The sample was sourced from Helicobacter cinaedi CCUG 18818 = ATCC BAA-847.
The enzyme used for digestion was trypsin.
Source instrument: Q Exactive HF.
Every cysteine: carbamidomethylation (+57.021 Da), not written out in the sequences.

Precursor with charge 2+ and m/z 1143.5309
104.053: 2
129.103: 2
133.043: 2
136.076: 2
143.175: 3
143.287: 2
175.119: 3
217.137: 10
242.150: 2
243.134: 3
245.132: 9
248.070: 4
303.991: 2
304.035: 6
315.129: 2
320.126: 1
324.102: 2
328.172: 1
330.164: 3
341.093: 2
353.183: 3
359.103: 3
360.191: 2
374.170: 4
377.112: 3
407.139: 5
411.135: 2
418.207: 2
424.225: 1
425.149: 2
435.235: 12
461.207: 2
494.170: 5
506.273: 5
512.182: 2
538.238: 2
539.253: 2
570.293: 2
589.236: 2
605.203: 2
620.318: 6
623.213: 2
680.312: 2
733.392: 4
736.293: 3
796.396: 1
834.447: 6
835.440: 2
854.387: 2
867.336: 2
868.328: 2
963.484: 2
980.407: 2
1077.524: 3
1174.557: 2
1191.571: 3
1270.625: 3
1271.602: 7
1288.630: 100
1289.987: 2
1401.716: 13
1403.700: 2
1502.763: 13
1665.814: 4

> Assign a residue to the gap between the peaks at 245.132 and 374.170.
gap=129.038; residue=glutamate (E); residue mass=129.043

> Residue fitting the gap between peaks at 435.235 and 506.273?
That is a gap of 71.038, so it matches alanine (A) (residue mass 71.037).

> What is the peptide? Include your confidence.
MLESCYTLPNNETLNAPYR - near certain, 99%

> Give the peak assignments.
m/z 104.053: immonium M
m/z 133.043: immonium C(cam)
m/z 136.076: immonium Y
m/z 175.119: y1
m/z 217.137: a2
m/z 243.134: internal-LE
m/z 245.132: b2
m/z 248.070: internal-SC
m/z 324.102: internal-CY
m/z 330.164: internal-LES
m/z 359.103: internal-ESC-18
m/z 374.170: b3
m/z 377.112: internal-ESC
m/z 407.139: internal-CYT-18
m/z 411.135: internal-SCY
m/z 418.207: y3-17
m/z 425.149: internal-CYT
m/z 435.235: y3
m/z 461.207: b4
m/z 506.273: y4
m/z 512.182: internal-SCYT
m/z 620.318: y5
m/z 733.392: y6
m/z 834.447: y7
m/z 867.336: b7-18
m/z 963.484: y8
m/z 1077.524: y9
m/z 1174.557: y10-17
m/z 1191.571: y10
m/z 1270.625: y11-18
m/z 1271.602: y11-17
m/z 1288.630: y11
m/z 1401.716: y12
m/z 1502.763: y13
m/z 1665.814: y14